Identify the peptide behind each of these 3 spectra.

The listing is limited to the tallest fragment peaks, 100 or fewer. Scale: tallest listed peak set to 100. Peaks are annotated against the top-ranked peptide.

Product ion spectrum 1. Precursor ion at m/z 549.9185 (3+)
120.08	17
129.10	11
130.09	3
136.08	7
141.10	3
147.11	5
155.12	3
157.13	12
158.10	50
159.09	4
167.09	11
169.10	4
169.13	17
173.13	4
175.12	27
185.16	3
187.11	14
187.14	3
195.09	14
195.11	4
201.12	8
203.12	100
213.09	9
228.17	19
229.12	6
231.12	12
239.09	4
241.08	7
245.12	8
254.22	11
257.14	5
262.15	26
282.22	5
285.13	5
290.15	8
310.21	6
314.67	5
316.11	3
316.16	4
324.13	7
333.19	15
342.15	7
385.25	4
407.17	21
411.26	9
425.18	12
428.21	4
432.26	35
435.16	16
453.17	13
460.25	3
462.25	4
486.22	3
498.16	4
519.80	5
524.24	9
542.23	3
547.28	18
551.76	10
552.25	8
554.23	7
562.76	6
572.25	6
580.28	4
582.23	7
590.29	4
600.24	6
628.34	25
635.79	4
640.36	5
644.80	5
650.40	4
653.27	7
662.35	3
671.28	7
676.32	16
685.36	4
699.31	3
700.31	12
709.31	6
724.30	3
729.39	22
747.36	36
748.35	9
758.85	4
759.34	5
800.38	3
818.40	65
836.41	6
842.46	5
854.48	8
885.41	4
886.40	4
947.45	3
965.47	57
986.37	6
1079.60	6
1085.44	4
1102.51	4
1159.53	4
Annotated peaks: 175.12 y(1)+ +R, 262.15 y(2)+ +S, 333.19 y(3)+ +A, 432.26 y(4)+ +V, 547.28 y(5)+ +D, 676.32 y(6)+ +E, 747.36 y(7)+ +A, 818.40 y(8)+ +A, 965.47 y(9)+ +F, 551.76 y(10)++ +H, 580.28 y(11)++ +G, 644.80 y(12)++ +E, 709.31 y(13)++ +E, 758.85 y(14)++ +V, 231.12 b(2)+ +MV, 245.12 y(2)-NH3+, 316.16 y(3)-NH3+, 800.38 y(8)-H2O+, 947.45 y(9)-H2O+, 635.79 y(12)-H2O++, 700.31 y(13)-H2O++, 542.23 b(10)-H2O++, 203.12 a(2)+, 167.09 internal GH-CO, 195.09 internal GH, 201.12 internal VE-CO, 229.12 internal VE, 257.14 internal HF-CO, 285.13 internal HF, 316.11 internal EEG, 324.13 internal EGH, 342.15 internal GHF, 453.17 internal EEGH, 120.08 immonium F
Sequence: MVEEGHFAAEDVASR (prob. 0.99)
Mods: none
Monoisotopic mass: 1646.7359 Da
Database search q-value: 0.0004

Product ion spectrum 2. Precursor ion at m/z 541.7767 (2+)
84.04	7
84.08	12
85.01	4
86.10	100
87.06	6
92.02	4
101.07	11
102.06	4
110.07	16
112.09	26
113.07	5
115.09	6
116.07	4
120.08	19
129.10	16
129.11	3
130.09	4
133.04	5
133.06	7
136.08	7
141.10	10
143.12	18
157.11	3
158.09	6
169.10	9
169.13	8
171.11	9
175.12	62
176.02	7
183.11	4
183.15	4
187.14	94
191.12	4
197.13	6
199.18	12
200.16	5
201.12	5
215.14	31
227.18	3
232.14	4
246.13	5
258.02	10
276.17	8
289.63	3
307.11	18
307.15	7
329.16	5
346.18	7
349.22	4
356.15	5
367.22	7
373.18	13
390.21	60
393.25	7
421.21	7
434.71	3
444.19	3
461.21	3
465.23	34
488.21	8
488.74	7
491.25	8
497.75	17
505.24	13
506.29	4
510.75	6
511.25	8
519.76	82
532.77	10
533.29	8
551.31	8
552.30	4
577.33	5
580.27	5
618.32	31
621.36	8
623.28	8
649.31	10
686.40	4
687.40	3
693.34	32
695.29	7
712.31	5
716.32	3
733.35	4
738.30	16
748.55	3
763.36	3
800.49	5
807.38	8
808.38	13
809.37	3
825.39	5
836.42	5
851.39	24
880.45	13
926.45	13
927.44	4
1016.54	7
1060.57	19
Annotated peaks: 175.12 y(1)+ +R, 825.39 y(6)+, 926.45 y(7)+ +T, 373.18 b(3)+ +RTD, 157.11 y(1)-H2O+, 158.09 y(1)-NH3+, 693.34 y(5)-NH3+, 807.38 y(6)-H2O+, 808.38 y(6)-NH3+, 356.15 b(3)-NH3+, 129.11 a(1)+, 532.77 precursor-H2O++, 84.04 immonium Q-NH3, 86.10 immonium L/I, 101.07 immonium Q, 112.09 immonium R-NH3, 120.08 immonium F
Sequence: RTDQM(ox)FLR (prob. 0.90)
Mods: oxidation on M5
Monoisotopic mass: 1081.5339 Da
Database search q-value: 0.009

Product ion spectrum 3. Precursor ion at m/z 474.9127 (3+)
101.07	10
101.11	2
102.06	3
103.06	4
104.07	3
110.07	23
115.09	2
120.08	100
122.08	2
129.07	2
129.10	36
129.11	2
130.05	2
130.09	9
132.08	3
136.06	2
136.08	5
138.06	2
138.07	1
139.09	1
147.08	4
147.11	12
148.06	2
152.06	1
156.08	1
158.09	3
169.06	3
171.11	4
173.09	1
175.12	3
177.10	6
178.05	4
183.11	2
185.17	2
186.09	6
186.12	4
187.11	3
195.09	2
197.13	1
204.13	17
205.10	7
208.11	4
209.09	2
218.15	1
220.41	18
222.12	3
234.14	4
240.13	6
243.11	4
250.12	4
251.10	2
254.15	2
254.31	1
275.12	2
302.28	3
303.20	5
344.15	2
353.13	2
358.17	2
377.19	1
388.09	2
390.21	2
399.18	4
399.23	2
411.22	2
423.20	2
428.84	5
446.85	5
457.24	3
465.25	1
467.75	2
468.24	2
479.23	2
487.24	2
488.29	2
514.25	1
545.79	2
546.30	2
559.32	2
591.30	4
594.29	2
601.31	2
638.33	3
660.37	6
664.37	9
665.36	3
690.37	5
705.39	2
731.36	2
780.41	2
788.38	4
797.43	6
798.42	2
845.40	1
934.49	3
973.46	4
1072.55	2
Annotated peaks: 147.11 y(1)+ +K, 204.13 y(2)+ +G, 303.20 y(3)+ +V, 488.29 y(5)+ +GQ, 559.32 y(6)+ +A, 660.37 y(7)+ +T, 797.43 y(8)+ +H, 934.49 y(9)+ +H, 467.75 y(9)++, 545.79 y(11)++ +GV, 638.33 y(13)++ +GQ, 205.10 b(2)+ +FG, 129.10 y(1)-H2O+, 130.09 y(1)-NH3+, 186.12 y(2)-H2O+, 187.11 y(2)-NH3+, 390.21 y(8)-H2O++, 177.10 a(2)+, 129.07 internal AG, 158.09 internal GQ-CO, 173.09 internal TA, 186.09 internal GQ, 243.11 internal GQG, 275.12 internal HH, 358.17 internal TAGQ, 101.07 immonium Q, 101.11 immonium K, 110.07 immonium H, 120.08 immonium F, 546.30 y(11)++ M+1
Sequence: FGQGVHHTAGQVGK (prob. 0.98)
Mods: none
Monoisotopic mass: 1421.7164 Da
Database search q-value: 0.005

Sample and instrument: The protease used was trypsin. The instrument was Q Exactive HF, and the fragmentation method was HCD.